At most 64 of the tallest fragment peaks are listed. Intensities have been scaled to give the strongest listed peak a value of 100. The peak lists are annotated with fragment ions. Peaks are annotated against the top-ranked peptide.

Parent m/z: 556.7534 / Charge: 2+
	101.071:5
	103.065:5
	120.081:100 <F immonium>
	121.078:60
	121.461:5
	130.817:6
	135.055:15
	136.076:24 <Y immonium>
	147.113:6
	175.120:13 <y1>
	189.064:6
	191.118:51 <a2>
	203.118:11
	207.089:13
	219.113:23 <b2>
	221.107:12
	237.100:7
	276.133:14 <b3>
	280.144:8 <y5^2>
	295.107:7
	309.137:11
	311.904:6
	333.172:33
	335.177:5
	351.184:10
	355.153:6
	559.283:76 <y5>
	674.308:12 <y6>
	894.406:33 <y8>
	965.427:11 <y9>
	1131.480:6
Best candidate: FAGYDPETGR (99%)
Modified residues: none
Monoisotopic mass: 1111.4934 Da
Bonds covered: 6 of 9
Measured neutral mass: 1111.492 Da
Stretches of unproven order: P6-G9

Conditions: The sample derives from Physcomitrium patens. The sample: material: protonema; treatment: low light; mixed genotypes: wild type background (plastid roGFP2 sensor line) and gr1 knockout. Proteins were cut into peptides with trypsin. Instrument used: Q Exactive. Fragmentation used: HCD.